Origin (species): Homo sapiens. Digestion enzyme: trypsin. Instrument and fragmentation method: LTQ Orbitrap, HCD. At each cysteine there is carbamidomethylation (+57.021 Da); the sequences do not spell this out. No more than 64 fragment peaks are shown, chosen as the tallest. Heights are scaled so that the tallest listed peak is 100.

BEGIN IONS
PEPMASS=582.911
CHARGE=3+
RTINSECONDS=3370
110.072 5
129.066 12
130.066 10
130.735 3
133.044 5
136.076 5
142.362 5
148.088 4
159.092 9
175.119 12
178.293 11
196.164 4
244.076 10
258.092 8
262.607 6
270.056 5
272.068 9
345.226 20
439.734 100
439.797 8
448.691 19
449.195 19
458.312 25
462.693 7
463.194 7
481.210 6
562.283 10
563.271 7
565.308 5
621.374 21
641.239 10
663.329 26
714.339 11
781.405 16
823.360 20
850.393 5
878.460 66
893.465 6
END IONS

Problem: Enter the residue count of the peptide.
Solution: 13 residues long.

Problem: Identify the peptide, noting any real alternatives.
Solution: DDLHCPWCTLNCR
Estimated probability: 99%

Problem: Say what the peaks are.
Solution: 175.119 -> y1 | 449.195 -> y3 | 562.283 -> y4 | 663.329 -> y5 | 823.360 -> y6 | 481.210 -> b4 | 641.239 -> b5 | 462.693 -> b7++ | 463.194 -> b4-H2O | 110.072 -> Imm-H | 133.044 -> Imm-C(cam) | 159.092 -> Imm-W

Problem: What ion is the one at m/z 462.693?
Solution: The signal at m/z 462.693 is annotated b7++: the first 7 residues (DDLHCPW), charge 2+.